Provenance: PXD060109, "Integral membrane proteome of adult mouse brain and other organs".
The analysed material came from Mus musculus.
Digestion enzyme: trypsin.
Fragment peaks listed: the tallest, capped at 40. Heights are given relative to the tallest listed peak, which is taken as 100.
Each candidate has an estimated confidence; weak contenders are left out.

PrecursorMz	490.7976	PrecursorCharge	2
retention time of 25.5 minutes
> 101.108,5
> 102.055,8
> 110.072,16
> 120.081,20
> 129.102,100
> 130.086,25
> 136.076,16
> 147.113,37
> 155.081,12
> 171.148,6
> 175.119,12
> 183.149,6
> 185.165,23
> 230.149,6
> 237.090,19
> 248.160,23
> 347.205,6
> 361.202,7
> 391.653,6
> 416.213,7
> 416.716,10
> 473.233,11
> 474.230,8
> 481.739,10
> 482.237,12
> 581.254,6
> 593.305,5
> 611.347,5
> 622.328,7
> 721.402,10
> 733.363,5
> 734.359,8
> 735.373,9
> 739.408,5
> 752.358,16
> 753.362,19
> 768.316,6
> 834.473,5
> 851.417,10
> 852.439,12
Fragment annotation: 101.11 -> a1, 110.07 -> Imm-H, 129.10 -> y1-H2O, 130.09 -> y1-NH3, 147.11 -> y1, 361.20 -> b6²⁺, 611.35 -> y5, 622.33 -> b5, 721.40 -> b6, 739.41 -> y6, 834.47 -> b7
Suggested sequence: KLQHDVLK, probability 99%
Modifications: none
Theoretical neutral mass: 979.5815 Da
Mass error: -0.8 ppm
Matched intensity: 41%
Bond coverage: 5 of 7
Protein: Calcium uptake protein 1, mitochondrial (Micu1, Q8VCX5)